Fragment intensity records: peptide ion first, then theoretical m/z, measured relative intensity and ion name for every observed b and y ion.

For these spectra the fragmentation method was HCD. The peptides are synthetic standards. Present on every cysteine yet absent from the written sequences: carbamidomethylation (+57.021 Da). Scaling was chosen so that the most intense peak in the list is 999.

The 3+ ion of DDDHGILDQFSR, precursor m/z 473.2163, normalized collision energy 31
(175.1190 504) y1
(205.1133 53) y3²⁺
(231.0612 28) b2
(262.1510 737) y2
(269.1426 70) y4²⁺
(327.1299 30) b6²⁺
(346.0881 3) b3
(383.1981 43) y6²⁺
(383.6719 2) b7²⁺
(409.2194 848) y3
(441.1854 19) b8²⁺
(483.1470 64) b4
(536.7803 12) y9²⁺
(537.2780 470) y4
(540.1685 426) b5
(594.2938 6) y10²⁺
(652.3049 591) y5
(653.2526 999) b6
(765.3890 48) y6
(766.3366 195) b7
(881.3635 178) b8
(935.4945 28) y8
(1009.4221 36) b9

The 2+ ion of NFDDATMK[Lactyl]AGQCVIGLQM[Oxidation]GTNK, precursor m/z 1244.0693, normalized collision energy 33
(147.1128 86) y1
(261.1557 101) y2
(262.1186 225) b2
(419.2249 378) y4
(492.1725 191) b4
(563.2096 119) b5
(566.2603 387) y5
(664.2573 226) b6
(694.3188 228) y6
(795.2978 136) b7
(807.4029 150) y7
(864.4244 999) y8
(977.5084 430) y9
(995.4139 88) b8
(1076.5769 177) y10

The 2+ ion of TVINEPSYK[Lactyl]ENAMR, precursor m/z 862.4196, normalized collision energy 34
(175.1190 999) y1
(201.1234 448) b2
(314.2074 194) b3
(741.3777 115) b7
(904.4411 125) b8
(1104.5571 106) b9

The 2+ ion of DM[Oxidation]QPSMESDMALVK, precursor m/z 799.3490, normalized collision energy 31
(147.1128 306) y1
(246.1812 229) y2
(263.0696 999) b2
(359.2653 140) y3
(382.2046 37) y7²⁺
(391.1282 348) b3
(430.3024 86) y4
(561.3429 73) y5
(575.2130 21) b5
(604.2885 72) y11²⁺
(676.3698 34) y6
(706.2535 9) b6
(763.4019 127) y7
(892.4445 162) y8
(1023.4849 33) y9
(1110.5170 61) y10
(1207.5697 226) y11

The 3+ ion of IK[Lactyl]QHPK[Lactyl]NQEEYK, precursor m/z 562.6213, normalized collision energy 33
(147.1128 341) y1
(290.1661 52) b4²⁺
(310.1761 491) y2
(314.2074 287) b2
(438.7505 37) b6²⁺
(439.2187 94) y3
(442.2660 132) b3
(495.7720 44) b7²⁺
(554.2695 709) y8²⁺
(559.8013 111) b8²⁺
(568.2613 44) y4
(579.3250 213) b4
(622.7990 169) y9²⁺
(624.3226 74) b9²⁺
(686.8282 117) y10²⁺
(688.8439 27) b10²⁺
(696.3199 48) y5
(770.3755 36) b11²⁺
(786.8863 999) y11²⁺
(810.3629 260) y6
(876.4938 44) b6
(990.5367 58) b7
(1010.4789 169) y7
(1107.5317 881) y8
(1244.5906 126) y9
(1247.6378 23) b9
(1376.6804 47) b10

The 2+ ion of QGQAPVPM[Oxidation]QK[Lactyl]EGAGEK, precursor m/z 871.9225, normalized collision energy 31
(147.1128 130) y1
(186.0873 113) b2
(276.1554 25) y2
(314.1459 424) b3
(333.1768 47) y3
(385.1830 256) b4
(404.2140 69) y4
(461.2354 239) y5
(581.3042 288) b6
(581.7740 344) y10²⁺
(590.2780 90) y6
(678.3569 12) b7
(715.3532 38) y13²⁺
(790.3941 88) y7
(918.4527 29) y8
(1065.4882 15) y9
(1162.5409 999) y10
(1358.6620 373) y12
(1429.6991 31) y13
(1557.7577 39) y14

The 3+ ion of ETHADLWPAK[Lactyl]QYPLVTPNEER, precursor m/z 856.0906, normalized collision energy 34
(175.1190 454) y1
(231.0975 28) b2
(304.1616 48) y2
(322.6536 24) y5²⁺
(368.1565 36) b3
(373.1774 46) y6²⁺
(439.1936 34) b4
(527.7800 68) y9²⁺
(554.2205 71) b5
(644.2998 213) y5
(667.3046 205) b6
(745.3475 214) y6
(844.4159 242) y7
(853.3839 396) b7
(957.5000 141) y8
(1021.4738 65) b9
(1054.5527 999) y9
(1217.6161 171) y10
(1221.5898 65) b10
(1345.6747 71) y11
(1349.6484 54) b11
(1512.7118 39) b12

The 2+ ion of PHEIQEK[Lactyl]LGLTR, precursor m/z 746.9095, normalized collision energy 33
(175.1190 203) y1
(235.1190 999) b2
(276.1666 32) y2
(364.1616 251) b3
(446.2722 124) y4
(477.2456 77) b4
(559.3562 83) y5
(605.3042 30) b5
(698.3832 484) y11²⁺
(734.3468 46) b6
(759.4723 124) y6
(888.5149 225) y7
(934.4629 42) b7
(1016.5735 423) y8
(1129.6576 672) y9
(1258.7002 854) y10
(1395.7590 56) y11

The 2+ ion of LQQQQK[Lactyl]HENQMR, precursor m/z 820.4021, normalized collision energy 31
(175.1190 555) y1
(242.1499 901) b2
(306.1594 215) y2
(370.2085 349) b3
(407.6849 35) y6²⁺
(434.2180 168) y3
(498.2671 137) b4
(507.7429 44) y7²⁺
(548.2609 502) y4
(571.7722 25) y8²⁺
(626.3256 92) b5
(635.8015 77) y9²⁺
(667.8260 46) b10²⁺
(677.3035 611) y5
(699.8307 289) y10²⁺
(733.3463 14) b11²⁺
(763.8600 160) y11²⁺
(814.3624 999) y6
(826.4418 93) b6
(963.5007 105) b7
(1014.4785 561) y7
(1092.5432 97) b8
(1142.5371 462) y8
(1206.5862 46) b9
(1270.5957 337) y9
(1334.6448 29) b10
(1398.6543 365) y10
(1465.6852 24) b11
(1526.7129 2) y11

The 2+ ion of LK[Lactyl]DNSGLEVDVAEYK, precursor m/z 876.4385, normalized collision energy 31
(147.1128 409) y1
(310.1761 584) y2
(314.2074 999) b2
(429.2344 519) b3
(439.2187 225) y3
(465.2324 37) b8²⁺
(510.2558 652) y4
(514.7666 28) b9²⁺
(543.2773 75) b4
(572.2800 26) b10²⁺
(605.3035 47) y11²⁺
(609.3243 423) y5
(630.3093 79) b5
(657.3328 81) b12²⁺
(687.3308 77) b6
(721.8541 45) b13²⁺
(724.3512 413) y6
(800.4149 43) b7
(819.8965 28) y14²⁺
(823.4196 238) y7
(929.4575 79) b8
(952.4622 422) y8
(1028.5259 45) b9
(1065.5463 225) y9
(1122.5677 386) y10
(1143.5529 6) b10
(1209.5997 231) y11
(1313.6583 47) b12
(1323.6427 302) y12
(1438.6697 795) y13

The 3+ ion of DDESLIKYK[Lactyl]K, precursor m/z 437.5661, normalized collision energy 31
(147.1128 719) y1
(231.0612 566) b2
(319.6972 161) y4²⁺
(347.2289 889) y2
(360.1038 64) b3
(376.2393 622) y5²⁺
(432.7813 391) y6²⁺
(447.1358 37) b4
(476.2973 967) y7²⁺
(510.2922 33) y3
(540.8186 523) y8²⁺
(560.2198 13) b5
(598.3321 157) y9²⁺
(638.3872 999) y4
(751.4713 632) y5
(864.5553 91) y6
(951.5873 86) y7
(1080.6299 6) y8